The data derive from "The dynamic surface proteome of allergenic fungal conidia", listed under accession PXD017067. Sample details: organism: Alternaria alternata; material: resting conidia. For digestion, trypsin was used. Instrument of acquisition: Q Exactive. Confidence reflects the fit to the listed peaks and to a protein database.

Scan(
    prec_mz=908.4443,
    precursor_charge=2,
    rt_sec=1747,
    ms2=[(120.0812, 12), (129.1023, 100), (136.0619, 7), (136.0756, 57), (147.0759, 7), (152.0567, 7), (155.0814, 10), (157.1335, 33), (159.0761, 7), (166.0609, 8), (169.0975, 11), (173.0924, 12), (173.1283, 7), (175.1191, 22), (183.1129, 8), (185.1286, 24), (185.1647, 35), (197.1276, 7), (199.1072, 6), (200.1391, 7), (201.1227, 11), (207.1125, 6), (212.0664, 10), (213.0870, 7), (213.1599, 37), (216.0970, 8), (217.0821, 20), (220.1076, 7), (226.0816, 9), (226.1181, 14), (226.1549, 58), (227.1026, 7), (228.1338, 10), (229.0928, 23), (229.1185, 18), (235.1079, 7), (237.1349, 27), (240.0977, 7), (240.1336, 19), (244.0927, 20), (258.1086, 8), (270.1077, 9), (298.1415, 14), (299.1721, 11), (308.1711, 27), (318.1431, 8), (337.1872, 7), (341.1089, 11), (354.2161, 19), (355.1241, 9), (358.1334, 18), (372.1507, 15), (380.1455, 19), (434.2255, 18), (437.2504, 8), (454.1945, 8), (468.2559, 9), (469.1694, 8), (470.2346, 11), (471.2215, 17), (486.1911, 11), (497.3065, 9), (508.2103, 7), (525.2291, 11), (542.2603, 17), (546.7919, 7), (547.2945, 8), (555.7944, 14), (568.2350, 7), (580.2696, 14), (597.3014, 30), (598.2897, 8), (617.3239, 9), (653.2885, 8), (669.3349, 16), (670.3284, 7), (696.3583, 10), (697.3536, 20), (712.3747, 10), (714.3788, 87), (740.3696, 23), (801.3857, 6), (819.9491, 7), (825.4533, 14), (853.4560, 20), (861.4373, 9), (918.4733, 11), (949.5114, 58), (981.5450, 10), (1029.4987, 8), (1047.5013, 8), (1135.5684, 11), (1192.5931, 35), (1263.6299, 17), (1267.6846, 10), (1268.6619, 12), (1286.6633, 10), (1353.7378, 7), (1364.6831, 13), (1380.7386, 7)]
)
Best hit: AINNEQVEGFPKQNEV
Reliability: confident, 99%
Modifications: none
Elemental formula: C78H122N22O28
Monoisotopic mass: 1814.8799 Da
Matched intensity: 27%
Bonds covered: 9 of 15
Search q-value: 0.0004
Observed mass: 1814.874 Da
Specificity: one end was not made by the enzyme
Fragment ions:
120.0812,imm F
157.1335,a2
185.1286,b2
229.1185,y2-H2O
299.1721,b3
354.2161,int PKQ
358.1334,int NNE
372.1507,int NEQ
468.2559,int PKQN
471.2215,y4-H2O
486.1911,int NNEQ
525.2291,b5-NH3
542.2603,b5
597.3014,int PKQNE
617.3239,y5
653.2885,b6-NH3
670.3284,b6
696.3583,y6-H2O
697.3536,y6-NH3
714.3788,y6
861.4373,y7
918.4733,y8
1029.4987,y9-H2O
1047.5013,y9